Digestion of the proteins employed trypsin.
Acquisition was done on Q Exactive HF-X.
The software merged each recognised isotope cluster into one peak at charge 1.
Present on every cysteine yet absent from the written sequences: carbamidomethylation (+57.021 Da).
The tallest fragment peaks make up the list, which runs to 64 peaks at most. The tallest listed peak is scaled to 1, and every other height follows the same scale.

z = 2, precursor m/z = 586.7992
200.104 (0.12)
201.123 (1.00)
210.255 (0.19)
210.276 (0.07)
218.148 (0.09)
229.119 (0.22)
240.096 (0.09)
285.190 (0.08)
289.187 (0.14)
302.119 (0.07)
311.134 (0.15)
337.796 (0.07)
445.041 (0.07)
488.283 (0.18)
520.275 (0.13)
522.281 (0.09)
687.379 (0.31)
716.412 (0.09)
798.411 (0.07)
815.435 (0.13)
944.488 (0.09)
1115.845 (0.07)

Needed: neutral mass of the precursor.
The value is 1171.584 Da, the product of (m/z − 1.00728) and 2.

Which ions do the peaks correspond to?
y2 +AK (218.15) | y3 +A (289.19) | y5 +AQ (488.28) | y7 +AQ (687.38) | y8 +Q (815.44) | y9 +E (944.49) | b2 +DL (229.12) | y8-17 (798.41) | y10-18^2 (520.28) | a2 (201.12) | QA internal (200.10)

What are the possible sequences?
- DLEQAQAQAAK (0.99)

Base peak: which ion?
What appears at m/z 201.123 is a2, namely the first 2 residues (DL), charge 1+, minus CO.